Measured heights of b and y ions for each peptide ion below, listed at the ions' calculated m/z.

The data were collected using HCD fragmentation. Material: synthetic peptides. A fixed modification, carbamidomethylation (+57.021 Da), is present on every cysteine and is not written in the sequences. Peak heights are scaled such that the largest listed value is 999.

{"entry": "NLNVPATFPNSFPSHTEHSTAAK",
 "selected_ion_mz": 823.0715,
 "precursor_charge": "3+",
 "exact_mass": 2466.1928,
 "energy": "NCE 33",
 "mz": [147.113, 228.134, 289.187, 342.177, 441.246, 477.267, 583.283, 614.326, 743.368, 805.882, 844.416, 879.416, 929.940, 965.458, 1013.984, 1165.560, 1399.660, 1513.703, 1610.756],
 "abundance": [128, 999, 36, 689, 189, 85, 45, 92, 39, 304, 62, 88, 61, 48, 303, 407, 48, 49, 281],
 "label": ["y1", "b2", "y3", "b3", "b4", "y5", "y11 2+", "y6", "y7", "y15 2+", "y8", "y16 2+", "y17 2+", "y18 2+", "y19 2+", "y11", "y13", "y14", "y15"]}

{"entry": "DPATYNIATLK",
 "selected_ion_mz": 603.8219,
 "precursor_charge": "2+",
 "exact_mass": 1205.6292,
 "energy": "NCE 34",
 "mz": [147.113, 213.087, 260.197, 284.124, 361.245, 385.172, 432.282, 545.366, 546.308, 659.409, 775.362, 822.472, 923.520, 994.557],
 "abundance": [613, 999, 362, 776, 371, 212, 488, 194, 72, 480, 52, 733, 827, 568],
 "label": ["y1", "b2", "y2", "b3", "y3", "b4", "y4", "y5", "y10 2+", "y6", "b7", "y7", "y8", "y9"]}

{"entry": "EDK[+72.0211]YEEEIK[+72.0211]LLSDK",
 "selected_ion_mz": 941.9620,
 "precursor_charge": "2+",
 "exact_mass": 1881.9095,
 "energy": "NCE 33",
 "mz": [147.113, 349.172, 445.193, 462.256, 575.340, 775.456, 1017.583, 1146.625, 1275.668],
 "abundance": [360, 532, 492, 355, 999, 314, 169, 154, 514],
 "label": ["y1", "y3", "b3", "y4", "y5", "y6", "y8", "y9", "y10"]}

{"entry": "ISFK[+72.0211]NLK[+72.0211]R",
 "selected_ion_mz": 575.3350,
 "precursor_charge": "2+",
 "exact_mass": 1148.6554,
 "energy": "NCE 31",
 "mz": [175.119, 201.123, 348.192, 375.235, 401.743, 475.277, 488.279, 488.319, 518.793, 548.308, 602.362, 662.351, 775.435, 802.478, 949.547, 975.551, 1036.579],
 "abundance": [999, 470, 132, 372, 180, 364, 132, 239, 103, 81, 685, 51, 40, 737, 724, 28, 856],
 "label": ["y1", "b2", "b3", "y2", "y5 2+", "y6 2+", "b7 2+", "y3", "y7 2+", "b4", "y4", "b5", "b6", "y5", "y6", "b7", "y7"]}

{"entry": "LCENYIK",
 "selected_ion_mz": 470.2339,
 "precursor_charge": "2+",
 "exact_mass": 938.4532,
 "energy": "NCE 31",
 "mz": [147.113, 260.197, 274.122, 403.165, 413.692, 423.260, 517.208, 537.303, 666.346, 680.271, 826.376],
 "abundance": [322, 146, 215, 25, 127, 109, 38, 153, 620, 104, 999],
 "label": ["y1", "y2", "b2", "b3", "y6 2+", "y3", "b4", "y4", "y5", "b5", "y6"]}

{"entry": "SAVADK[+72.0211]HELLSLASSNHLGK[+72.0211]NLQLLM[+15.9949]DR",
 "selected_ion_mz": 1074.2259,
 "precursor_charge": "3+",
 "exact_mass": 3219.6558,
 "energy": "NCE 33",
 "mz": [159.076, 175.119, 258.145, 329.182, 437.181, 550.265, 644.325, 781.384, 910.427, 916.961, 973.503, 1002.013, 1018.535, 1023.511, 1043.042, 1102.071, 1136.595, 1218.651, 1220.647, 1223.627, 1275.673, 1388.757, 1407.748, 1525.816, 1726.891],
 "abundance": [397, 816, 704, 191, 171, 232, 203, 383, 558, 195, 144, 173, 220, 572, 228, 167, 481, 166, 281, 222, 999, 266, 350, 190, 171],
 "label": ["b2", "y1", "b3", "b4", "y3", "y4", "b6", "b7", "b8", "b17 2+", "b18 2+", "b19 2+", "y8", "b9", "y18 2+", "b20 2+", "b10", "y9", "y21 2+", "b11", "y10", "y11", "b13", "y12", "y14"]}

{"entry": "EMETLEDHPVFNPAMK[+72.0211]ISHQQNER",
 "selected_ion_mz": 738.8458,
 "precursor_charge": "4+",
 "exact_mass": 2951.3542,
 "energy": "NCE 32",
 "mz": [175.119, 261.090, 271.132, 304.162, 390.133, 406.194, 418.204, 449.710, 491.181, 504.253, 506.252, 546.263, 591.261, 591.290, 606.310, 656.663, 671.830, 674.322, 702.350, 707.349, 740.692, 755.875, 783.706, 811.381, 812.897, 821.401, 855.083, 886.431, 898.098, 898.413, 935.965, 971.440, 984.491, 1011.497, 1110.534, 1211.613, 1342.653, 1389.629, 1413.690, 1510.743],
 "abundance": [324, 102, 9, 154, 23, 96, 124, 54, 58, 250, 148, 70, 41, 29, 149, 107, 259, 253, 78, 71, 35, 598, 162, 158, 173, 254, 223, 229, 246, 999, 16, 24, 842, 179, 70, 187, 23, 15, 15, 19],
 "label": ["y1", "b2", "y6 3+", "y2", "b3", "y6 2+", "y3", "y7 2+", "b4", "y12 3+", "y8 2+", "y4", "b10 2+", "y14 3+", "y9 2+", "y16 3+", "y10 2+", "y5", "y17 3+", "y11 2+", "y18 3+", "y12 2+", "y19 3+", "y6", "y13 2+", "y20 3+", "y21 3+", "y14 2+", "y22 3+", "y7", "y15 2+", "b16 2+", "y16 2+", "y8", "y18 2+", "y9", "y10", "b23 2+", "y11", "y12"]}

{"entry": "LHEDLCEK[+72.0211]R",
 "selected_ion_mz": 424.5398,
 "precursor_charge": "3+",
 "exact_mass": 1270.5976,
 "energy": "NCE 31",
 "mz": [175.119, 188.121, 248.114, 251.150, 252.642, 304.656, 375.235, 380.193, 389.200, 495.220, 504.278, 608.304],
 "abundance": [826, 33, 35, 344, 5, 24, 726, 193, 6, 875, 999, 346],
 "label": ["y1", "y2 2+", "b4 2+", "b2", "y3 2+", "b5 2+", "y2", "b3", "y5 2+", "b4", "y3", "b5"]}

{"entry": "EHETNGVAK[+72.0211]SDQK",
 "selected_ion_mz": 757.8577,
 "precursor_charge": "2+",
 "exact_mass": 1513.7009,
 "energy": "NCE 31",
 "mz": [147.113, 267.109, 275.171, 390.198, 396.151, 477.230, 497.199, 519.746, 611.242, 624.807, 668.263, 677.346, 693.336, 748.384, 767.332, 838.369, 847.452, 904.473, 1018.516, 1038.485, 1119.564, 1240.544, 1248.607, 1368.603],
 "abundance": [176, 999, 240, 151, 555, 311, 137, 25, 85, 16, 86, 326, 241, 594, 137, 146, 101, 288, 195, 60, 321, 59, 290, 3],
 "label": ["y1", "b2", "y2", "y3", "b3", "y4", "b4", "b9 2+", "b5", "y11 2+", "b6", "y5", "y12 2+", "y6", "b7", "b8", "y7", "y8", "y9", "b9", "y10", "b11", "y11", "b12"]}

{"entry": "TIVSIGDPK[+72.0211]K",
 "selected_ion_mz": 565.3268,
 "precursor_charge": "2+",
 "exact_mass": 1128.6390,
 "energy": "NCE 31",
 "mz": [147.113, 215.139, 314.207, 347.229, 365.211, 401.239, 408.727, 444.282, 458.261, 559.309, 571.345, 616.330, 729.414, 783.425, 816.446, 915.515, 983.541, 1028.599],
 "abundance": [158, 999, 90, 43, 54, 27, 5, 686, 25, 91, 1, 346, 173, 5, 531, 589, 4, 17],
 "label": ["y1", "b2", "b3", "y2", "y6 2+", "b4", "y7 2+", "y3", "y8 2+", "y4", "b6", "y5", "y6", "b8", "y7", "y8", "b9", "y9"]}

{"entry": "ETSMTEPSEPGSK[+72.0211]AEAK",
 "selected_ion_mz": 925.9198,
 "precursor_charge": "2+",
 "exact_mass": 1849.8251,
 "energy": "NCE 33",
 "mz": [147.113, 218.150, 231.098, 318.130, 418.230, 430.230, 449.170, 550.218, 618.346, 762.399, 859.452, 988.495, 1075.527, 1172.579, 1301.622, 1402.670],
 "abundance": [62, 53, 101, 101, 91, 29, 54, 55, 47, 33, 769, 82, 132, 999, 120, 98],
 "label": ["y1", "y2", "b2", "b3", "y4", "y8 2+", "b4", "b5", "y5", "y7", "y8", "y9", "y10", "y11", "y12", "y13"]}

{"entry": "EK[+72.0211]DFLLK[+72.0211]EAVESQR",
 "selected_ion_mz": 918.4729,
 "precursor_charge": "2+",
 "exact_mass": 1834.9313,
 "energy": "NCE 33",
 "mz": [175.119, 303.178, 330.166, 390.210, 445.193, 519.252, 592.261, 618.321, 689.358, 705.345, 818.400, 1018.516, 1131.600, 1244.684, 1391.753, 1506.780],
 "abundance": [204, 56, 216, 291, 197, 310, 82, 180, 443, 64, 665, 979, 999, 476, 230, 352],
 "label": ["y1", "y2", "b2", "y3", "b3", "y4", "b4", "y5", "y6", "b5", "y7", "y8", "y9", "y10", "y11", "y12"]}

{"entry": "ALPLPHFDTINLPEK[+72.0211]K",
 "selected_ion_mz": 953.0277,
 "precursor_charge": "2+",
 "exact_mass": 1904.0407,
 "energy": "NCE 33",
 "mz": [147.113, 185.128, 282.181, 347.229, 573.324, 755.899, 779.917, 1014.583, 1129.610, 1276.678, 1332.731, 1510.790],
 "abundance": [389, 250, 753, 548, 999, 563, 254, 220, 221, 310, 159, 258],
 "label": ["y1", "b2", "b3", "y2", "y4", "y12 2+", "b14 2+", "y8", "y9", "y10", "b12", "y12"]}

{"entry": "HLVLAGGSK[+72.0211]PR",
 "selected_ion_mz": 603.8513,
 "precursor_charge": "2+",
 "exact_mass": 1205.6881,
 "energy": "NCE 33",
 "mz": [175.119, 251.150, 350.219, 463.303, 534.340, 673.363, 744.400, 857.484, 956.552, 1069.636],
 "abundance": [72, 685, 148, 44, 51, 195, 357, 518, 999, 239],
 "label": ["y1", "b2", "b3", "b4", "b5", "y6", "y7", "y8", "y9", "y10"]}